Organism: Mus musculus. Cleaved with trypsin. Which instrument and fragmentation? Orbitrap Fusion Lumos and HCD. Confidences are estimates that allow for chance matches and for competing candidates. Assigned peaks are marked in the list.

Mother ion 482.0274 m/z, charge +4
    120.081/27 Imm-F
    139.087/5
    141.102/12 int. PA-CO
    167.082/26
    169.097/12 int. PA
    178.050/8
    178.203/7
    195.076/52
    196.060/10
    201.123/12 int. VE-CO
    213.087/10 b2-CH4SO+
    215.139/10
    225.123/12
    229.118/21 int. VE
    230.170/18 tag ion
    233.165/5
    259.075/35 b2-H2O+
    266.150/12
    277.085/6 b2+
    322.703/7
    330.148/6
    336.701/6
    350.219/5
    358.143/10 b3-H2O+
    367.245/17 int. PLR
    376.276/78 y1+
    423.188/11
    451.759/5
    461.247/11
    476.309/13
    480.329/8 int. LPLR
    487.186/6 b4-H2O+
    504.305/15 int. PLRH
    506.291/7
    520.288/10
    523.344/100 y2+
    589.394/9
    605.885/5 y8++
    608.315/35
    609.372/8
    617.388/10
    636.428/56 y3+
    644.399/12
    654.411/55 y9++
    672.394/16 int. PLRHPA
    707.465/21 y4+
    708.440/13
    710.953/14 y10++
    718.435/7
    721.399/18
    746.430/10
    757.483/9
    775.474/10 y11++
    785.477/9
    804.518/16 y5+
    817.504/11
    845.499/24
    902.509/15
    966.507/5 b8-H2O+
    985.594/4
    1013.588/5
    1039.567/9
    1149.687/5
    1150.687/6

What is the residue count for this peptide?
Number of residues: 14.

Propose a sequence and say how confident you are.
EM[Oxidation]VELPLRHPALFK[TMT6plex]
ID confidence: confident

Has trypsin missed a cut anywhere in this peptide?
The enzyme failed to cut after R8, giving a count of 1.